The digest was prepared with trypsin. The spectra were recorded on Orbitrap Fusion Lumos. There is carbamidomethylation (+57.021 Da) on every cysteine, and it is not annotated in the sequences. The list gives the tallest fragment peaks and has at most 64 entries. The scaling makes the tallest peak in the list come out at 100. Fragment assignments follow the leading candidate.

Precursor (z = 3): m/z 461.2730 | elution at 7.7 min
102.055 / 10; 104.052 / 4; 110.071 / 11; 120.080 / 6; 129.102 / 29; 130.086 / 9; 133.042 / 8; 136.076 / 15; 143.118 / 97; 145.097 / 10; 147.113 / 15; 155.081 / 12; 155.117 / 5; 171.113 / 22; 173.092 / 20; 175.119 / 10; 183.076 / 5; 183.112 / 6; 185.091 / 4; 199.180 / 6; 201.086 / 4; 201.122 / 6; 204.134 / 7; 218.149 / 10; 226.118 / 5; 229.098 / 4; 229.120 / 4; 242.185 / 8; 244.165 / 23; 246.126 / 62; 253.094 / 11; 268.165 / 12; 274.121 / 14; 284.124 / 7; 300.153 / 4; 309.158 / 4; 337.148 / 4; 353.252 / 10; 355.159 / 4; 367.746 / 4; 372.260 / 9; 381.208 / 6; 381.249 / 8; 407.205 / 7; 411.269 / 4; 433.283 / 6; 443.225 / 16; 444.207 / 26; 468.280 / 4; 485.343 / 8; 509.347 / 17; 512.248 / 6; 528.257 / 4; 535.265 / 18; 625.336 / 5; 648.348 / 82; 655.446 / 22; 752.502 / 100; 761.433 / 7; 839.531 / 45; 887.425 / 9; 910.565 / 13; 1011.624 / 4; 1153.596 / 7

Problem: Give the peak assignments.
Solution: 147.113 -> y1+ | 244.165 -> y2+ | 372.260 -> y3+ | 485.343 -> y4+ | 655.446 -> y6+ | 752.502 -> y7+ | 839.531 -> y8+ | 910.565 -> y9+ | 1011.624 -> y10+ | 171.113 -> b2+ | 300.153 -> b3+ | 129.102 -> y1-H2O+ | 130.086 -> y1-NH3+ | 411.269 -> y8-H2O++ | 143.118 -> a2+ | 268.165 -> internal PGL | 381.249 -> internal PGLL | 102.055 -> E immonium

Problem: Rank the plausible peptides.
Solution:
- GLEATASPGLLKPK (confidence 99%)